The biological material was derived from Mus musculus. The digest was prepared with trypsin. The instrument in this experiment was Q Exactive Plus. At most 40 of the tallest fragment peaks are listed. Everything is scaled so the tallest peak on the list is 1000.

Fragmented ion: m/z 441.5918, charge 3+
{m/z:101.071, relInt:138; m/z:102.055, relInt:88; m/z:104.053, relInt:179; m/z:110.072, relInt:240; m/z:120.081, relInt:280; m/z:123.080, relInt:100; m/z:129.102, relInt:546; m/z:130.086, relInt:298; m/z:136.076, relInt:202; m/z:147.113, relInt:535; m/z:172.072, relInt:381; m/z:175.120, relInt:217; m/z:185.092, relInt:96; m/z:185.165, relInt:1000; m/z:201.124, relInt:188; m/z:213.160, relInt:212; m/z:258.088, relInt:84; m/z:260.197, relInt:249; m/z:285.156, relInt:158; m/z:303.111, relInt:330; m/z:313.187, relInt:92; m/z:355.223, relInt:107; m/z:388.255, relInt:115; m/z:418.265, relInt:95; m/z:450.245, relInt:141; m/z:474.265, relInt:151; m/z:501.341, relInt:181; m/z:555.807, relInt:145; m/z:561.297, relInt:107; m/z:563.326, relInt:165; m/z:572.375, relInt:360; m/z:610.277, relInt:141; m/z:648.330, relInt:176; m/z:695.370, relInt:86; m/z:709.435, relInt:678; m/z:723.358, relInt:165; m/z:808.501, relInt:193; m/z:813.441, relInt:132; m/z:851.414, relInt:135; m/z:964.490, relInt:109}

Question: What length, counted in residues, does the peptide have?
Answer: 12 residues in total.

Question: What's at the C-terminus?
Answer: Lysine (K).

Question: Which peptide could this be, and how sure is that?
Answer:
1) VLGNMVHAIQIK (very strong, 99%)

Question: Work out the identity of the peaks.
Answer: 147.11 (y1); 260.20 (y2); 388.26 (y3); 501.34 (y4); 572.38 (y5); 709.44 (y6); 355.22 (y6 2+); 808.50 (y7); 555.81 (y10 2+); 213.16 (b2); 129.10 (y1-H2O); 130.09 (y1-NH3); 185.17 (a2); 172.07 (internal-GN); 285.16 (internal-LGN); 303.11 (internal-GNM); 313.19 (internal-AIQ); 450.25 (internal-HAIQ); 101.07 (Imm-Q); 104.05 (Imm-M); 110.07 (Imm-H)

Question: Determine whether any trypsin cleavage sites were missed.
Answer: Count: 0.

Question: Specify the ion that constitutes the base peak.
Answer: What appears at m/z 185.165 is a2, namely the first 2 residues (VL), charge 1+, minus CO.

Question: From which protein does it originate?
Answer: Neurofibromin (Nf1, Q04690), residues 1003 to 1014.

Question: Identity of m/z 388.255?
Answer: Identity of m/z 388.255: y3 - the last 3 residues (QIK), charge 1+.